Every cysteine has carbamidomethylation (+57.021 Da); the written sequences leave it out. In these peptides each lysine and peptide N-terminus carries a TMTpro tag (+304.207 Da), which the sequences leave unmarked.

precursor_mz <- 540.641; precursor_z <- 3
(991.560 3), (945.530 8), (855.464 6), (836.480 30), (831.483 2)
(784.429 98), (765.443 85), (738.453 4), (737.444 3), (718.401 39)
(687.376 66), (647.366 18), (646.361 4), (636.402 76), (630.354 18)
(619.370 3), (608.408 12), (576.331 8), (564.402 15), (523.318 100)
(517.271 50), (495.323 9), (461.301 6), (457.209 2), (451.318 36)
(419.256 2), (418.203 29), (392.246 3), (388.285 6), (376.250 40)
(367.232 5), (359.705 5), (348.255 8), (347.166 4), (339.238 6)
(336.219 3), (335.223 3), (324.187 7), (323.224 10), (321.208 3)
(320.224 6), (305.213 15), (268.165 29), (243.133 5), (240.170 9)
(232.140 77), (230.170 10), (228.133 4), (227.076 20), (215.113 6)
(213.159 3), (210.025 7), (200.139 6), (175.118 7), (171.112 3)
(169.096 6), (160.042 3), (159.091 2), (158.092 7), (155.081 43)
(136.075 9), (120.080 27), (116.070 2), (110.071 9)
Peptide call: AFLEAPGLVADGR (prob. 99%)
Theoretical neutral mass: 1618.9003 Da | Bond coverage: 12 of 12 | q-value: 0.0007 | Neutral mass: 1618.901 Da | Stretches of unproven order: none
Matched peaks:
b2 523.318
y8 784.429
b4 765.443
y2 232.140
b3 636.402
y7 687.376
y5 517.271
internal-PG 155.081
b1 376.250
b5 836.480
y4 418.203
internal-PGL 268.165
immonium F 120.080
y6 630.354
cleaved tag 305.213
a3 608.408
a2 495.323
a1 348.255
y1-17 158.092
y1 175.118
y2-17 215.113
y9 855.464
internal-AP 169.096
internal-LE 243.133
internal-PGLV 367.232
y3 347.166
internal-LV 213.159
internal-GL 171.112

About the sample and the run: Proteins were digested with trypsin. Acquired on Orbitrap Exploris 480. Where isotope peaks gave a fragment's charge, it was converted to its singly charged m/z.